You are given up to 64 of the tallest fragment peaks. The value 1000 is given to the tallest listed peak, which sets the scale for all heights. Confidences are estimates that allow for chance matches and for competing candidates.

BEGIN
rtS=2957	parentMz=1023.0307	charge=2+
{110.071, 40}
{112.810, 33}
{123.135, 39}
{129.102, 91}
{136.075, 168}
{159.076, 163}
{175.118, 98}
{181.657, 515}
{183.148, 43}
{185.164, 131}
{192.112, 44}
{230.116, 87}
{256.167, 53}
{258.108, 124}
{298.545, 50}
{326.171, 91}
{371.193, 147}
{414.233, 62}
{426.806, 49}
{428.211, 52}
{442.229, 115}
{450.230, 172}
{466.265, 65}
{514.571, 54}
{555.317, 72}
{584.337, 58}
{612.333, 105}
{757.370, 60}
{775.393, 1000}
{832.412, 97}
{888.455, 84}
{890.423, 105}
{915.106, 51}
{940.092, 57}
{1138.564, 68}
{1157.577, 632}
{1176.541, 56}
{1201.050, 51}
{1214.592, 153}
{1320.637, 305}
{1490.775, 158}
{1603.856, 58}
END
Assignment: AIAE(+57.02)LGIYPAVDPLDSTSR 0.75 or (+57.02)-AIAELGIYPAVDPLDSTSR 0.15
The site of the modification is ambiguous.
Protein match: ATP synthase F(1) complex catalytic subunit beta, mitochondrial (Atp5f1b, P56480)
Residues: 388-406
Organism: Mus musculus
Neutral mass: 2044.047 Da
Interpreted peaks for the first candidate:
136.075 imm(Y)
175.118 y1
230.116 internal AE(+57.02)-CO
256.167 b3
258.108 internal AE(+57.02)
326.171 internal DPL
371.193 internal IAE(+57.02)
414.233 a4
428.211 internal AE(+57.02)LG
442.229 b4
450.230 y4
555.317 b5
584.337 a6
612.333 b6
775.393 y7
890.423 y8
1157.577 y11
1320.637 y12

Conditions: Sample from Mus musculus. Experimental condition: material: keratinocytes; genotype: Cre-inducible TurboID-MAP3K1 transgenic. enzyme=trypsin. Measured on Orbitrap Eclipse (HCD).